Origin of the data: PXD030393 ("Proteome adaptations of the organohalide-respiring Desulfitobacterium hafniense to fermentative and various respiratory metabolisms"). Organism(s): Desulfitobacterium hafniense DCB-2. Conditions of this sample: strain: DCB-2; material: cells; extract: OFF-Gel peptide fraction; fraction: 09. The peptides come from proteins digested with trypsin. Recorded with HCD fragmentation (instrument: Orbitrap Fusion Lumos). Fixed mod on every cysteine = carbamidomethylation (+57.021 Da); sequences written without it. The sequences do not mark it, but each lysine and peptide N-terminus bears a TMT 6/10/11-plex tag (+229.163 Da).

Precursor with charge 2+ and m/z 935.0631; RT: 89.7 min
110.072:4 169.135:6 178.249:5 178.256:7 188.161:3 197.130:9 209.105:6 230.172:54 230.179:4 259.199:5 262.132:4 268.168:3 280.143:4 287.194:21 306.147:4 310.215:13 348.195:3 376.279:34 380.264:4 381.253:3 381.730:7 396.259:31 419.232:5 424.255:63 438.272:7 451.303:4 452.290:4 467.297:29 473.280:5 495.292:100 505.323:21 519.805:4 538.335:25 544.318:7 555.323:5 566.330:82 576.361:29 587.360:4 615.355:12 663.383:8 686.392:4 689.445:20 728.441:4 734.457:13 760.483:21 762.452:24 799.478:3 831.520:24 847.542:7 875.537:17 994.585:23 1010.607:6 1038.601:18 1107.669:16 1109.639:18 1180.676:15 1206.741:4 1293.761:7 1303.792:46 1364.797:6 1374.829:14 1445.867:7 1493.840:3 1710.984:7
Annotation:
- 110.072: immonium H
- 169.135: internal PV-CO
- 197.130: internal PV
- 209.105: internal HA
- 230.172: tag ion
- 259.199: a1
- 268.168: internal APV
- 280.143: internal HAA
- 287.194: b1
- 306.147: internal YAA
- 310.215: internal PVL
- 348.195: internal LYA
- 376.279: y1
- 381.253: internal APVL
- 396.259: a2
- 419.232: internal LYAA
- 424.255: b2
- 438.272: b7++
- 467.297: a3
- 473.280: internal PVLY
- 495.292: b3
- 505.323: y2
- 519.805: b8++
- 538.335: a4
- 544.318: internal PVLYA
- 555.323: b9++
- 566.330: b4
- 576.361: y3
- 615.355: internal PVLYAA
- 663.383: b5
- 689.445: y4
- 734.457: a6
- 760.483: y5
- 762.452: b6
- 831.520: y6
- 847.542: a7
- 875.537: b7
- 994.585: y7
- 1010.607: a8
- 1038.601: b8
- 1107.669: y8
- 1109.639: b9
- 1180.676: b10
- 1206.741: y9
- 1293.761: b11
- 1303.792: y10
- 1364.797: b12
- 1374.829: y11
- 1445.867: y12
- 1493.840: b13
Hits: {"GHAAPVLYAALAEK": "99%"}
Mods: only the fixed ones
Calculated monoisotopic mass: 1868.0926 Da
Share of listed intensity explained: 93%
Cleavages seen: 13 of 13
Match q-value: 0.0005
Taxon: Desulfitobacterium hafniense
Measured neutral mass: 1868.112 Da
Residues whose order the peaks leave open: none